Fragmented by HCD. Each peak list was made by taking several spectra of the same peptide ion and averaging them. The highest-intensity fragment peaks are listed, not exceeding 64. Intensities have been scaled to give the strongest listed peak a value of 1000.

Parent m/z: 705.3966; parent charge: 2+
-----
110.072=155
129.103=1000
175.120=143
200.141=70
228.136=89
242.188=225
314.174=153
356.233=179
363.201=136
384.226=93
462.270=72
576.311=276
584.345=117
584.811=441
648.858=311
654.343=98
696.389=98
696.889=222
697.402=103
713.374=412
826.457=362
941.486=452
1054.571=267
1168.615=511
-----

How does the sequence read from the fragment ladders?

Taking the precursor at m/z 705.3966 with its charge of 2+, we get a neutral mass of 1408.779 Da.

The y series goes from the C-terminus, and its starting value is water plus a proton (19.018):
y1 175.120: +156.102 = R
y3 363.201: +188.081 = a gap (could be G + M, or S + T, in either order)
y4 462.270: +99.069 = V
y5 576.311: +114.041 = N
y6 713.374: +137.063 = H
y7 826.457: +113.083 = L/I
y8 941.486: +115.029 = D
y9 1054.571: +113.085 = L/I
y10 1168.615: +114.044 = N
Intact peptide (MH+) less the final y ion: 241.17 = a gap (could be K + L/I, in either order)

Take a proton (1.007) as the start and read the b series from the N-terminus:
b2 242.188: +241.181 = a gap (could be K + L/I, in either order)
b3 356.233: +114.045 = N
b5 584.345: +228.112 = a gap (could be D + L/I, or E + V, or M + P, in either order)

Together the steps give [241.181 Da]NLDLHNV[188.081 Da]R, with each open stretch written as its mass. L = Leu or Ile.

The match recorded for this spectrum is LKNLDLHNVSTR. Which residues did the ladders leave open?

LK accounts for the 241.181 gap (calc. 241.179).
ST accounts for the 188.081 gap (calc. 188.080).
Peptide mass: 1408.779 Da (calculated).

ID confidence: 99%
Labelled peaks:
- Imm-H, 110.072
- y1+, 175.120
- int(NL-CO), 200.141
- int(NL), 228.136
- b2+, 242.188
- b3+, 356.233
- y3+, 363.201
- y4+, 462.270
- y5+, 576.311
- b5+, 584.345
- y10++, 584.811
- y11++, 648.858
- p-NH3++, 696.889
- p-NH3++ iso1, 697.402
- y6+, 713.374
- y7+, 826.457
- y8+, 941.486
- y9+, 1054.571
- y10+, 1168.615